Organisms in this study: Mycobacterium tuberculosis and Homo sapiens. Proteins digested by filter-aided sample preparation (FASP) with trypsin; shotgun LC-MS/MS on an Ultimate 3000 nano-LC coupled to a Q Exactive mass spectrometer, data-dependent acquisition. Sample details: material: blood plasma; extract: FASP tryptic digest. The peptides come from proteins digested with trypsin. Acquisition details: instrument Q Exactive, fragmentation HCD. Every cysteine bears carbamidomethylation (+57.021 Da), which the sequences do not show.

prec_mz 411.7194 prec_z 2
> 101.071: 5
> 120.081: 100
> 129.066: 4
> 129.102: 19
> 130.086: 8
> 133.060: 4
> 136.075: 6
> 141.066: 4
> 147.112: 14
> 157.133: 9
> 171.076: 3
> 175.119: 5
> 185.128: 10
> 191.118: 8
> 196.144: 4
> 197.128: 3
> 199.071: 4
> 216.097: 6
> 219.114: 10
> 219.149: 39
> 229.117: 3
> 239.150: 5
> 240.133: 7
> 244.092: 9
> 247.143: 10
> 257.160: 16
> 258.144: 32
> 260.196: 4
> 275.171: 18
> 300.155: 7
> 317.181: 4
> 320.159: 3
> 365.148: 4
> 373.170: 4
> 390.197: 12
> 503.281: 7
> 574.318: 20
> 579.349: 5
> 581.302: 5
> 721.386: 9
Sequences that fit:
1. TFADLQK (90%)
2. TFALDQK (10%)
Mass error: -4.9 ppm
Share of listed intensity explained: 62%
From protein: Leucine-rich repeat and fibronectin type-III domain-containing protein 2 (LRFN2, Q9ULH4)
Protein positions: 192-198
Organism: Homo sapiens
Cleavage: one end was not made by the enzyme
Fragment matches (top candidate): 120.081 is Imm-F | 258.144 is y2-NH3 | 574.318 is y5 | 129.102 is y1-H2O | 275.171 is y2 | 257.160 is y2-H2O | 147.112 is y1 | 219.114 is internal FA | 721.386 is y6 | 130.086 is y1-NH3 | 191.118 is internal FA-CO | 503.281 is y4 | 300.155 is internal ADL | 101.071 is Imm-Q | 320.159 is b3 | 229.117 is internal DL